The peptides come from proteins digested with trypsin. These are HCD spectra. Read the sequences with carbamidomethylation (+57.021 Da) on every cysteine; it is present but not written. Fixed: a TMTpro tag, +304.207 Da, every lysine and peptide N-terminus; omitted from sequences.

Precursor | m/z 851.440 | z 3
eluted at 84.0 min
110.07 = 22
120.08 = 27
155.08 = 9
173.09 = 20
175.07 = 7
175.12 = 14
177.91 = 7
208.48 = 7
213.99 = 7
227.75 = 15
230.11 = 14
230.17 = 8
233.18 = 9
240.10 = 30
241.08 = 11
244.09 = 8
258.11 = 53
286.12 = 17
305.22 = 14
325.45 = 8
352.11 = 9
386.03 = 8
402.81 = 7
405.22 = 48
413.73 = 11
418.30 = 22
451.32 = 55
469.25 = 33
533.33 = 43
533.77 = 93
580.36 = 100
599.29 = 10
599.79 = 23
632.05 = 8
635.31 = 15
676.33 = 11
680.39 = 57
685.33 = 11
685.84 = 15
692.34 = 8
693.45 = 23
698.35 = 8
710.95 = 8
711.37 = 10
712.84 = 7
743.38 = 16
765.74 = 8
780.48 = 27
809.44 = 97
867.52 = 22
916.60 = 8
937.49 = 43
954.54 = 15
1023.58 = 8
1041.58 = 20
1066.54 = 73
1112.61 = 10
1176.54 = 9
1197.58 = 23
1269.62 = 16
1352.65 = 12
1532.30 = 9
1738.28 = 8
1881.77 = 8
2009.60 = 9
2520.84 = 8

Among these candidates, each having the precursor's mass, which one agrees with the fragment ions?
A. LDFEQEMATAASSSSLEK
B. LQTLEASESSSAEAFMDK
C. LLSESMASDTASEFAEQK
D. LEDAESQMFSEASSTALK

Answer: A
Matched fragment ions of the b and y series: 15 for A, 2 for B, 2 for C and 2 for D.

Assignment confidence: 0.99
Peaks accounted for:
| m/z | ion |
|---|---|
| 580.36 | y2 |
| 809.44 | b4 |
| 1066.54 | b6 |
| 680.39 | b3 |
| 451.32 | y1 |
| 258.11 | internal-EQ |
| 533.33 | b2 |
| 937.49 | b5 |
| 240.10 | internal-EQ-H2O |
| 120.08 | imm F |
| 780.48 | y4 |
| 693.45 | y3 |
| 1197.58 | b7 |
| 867.52 | y5 |
| 418.30 | b1 |
| 173.09 | internal-AT |
| 1041.58 | y7 |
| 954.54 | y6 |
| 230.11 | internal-AAS |
| 305.22 | cleaved tag |
| 1352.65 | b9-NH3 |
| 1112.61 | y8 |
| 155.08 | internal-AT-H2O |
| 175.07 | internal-SS |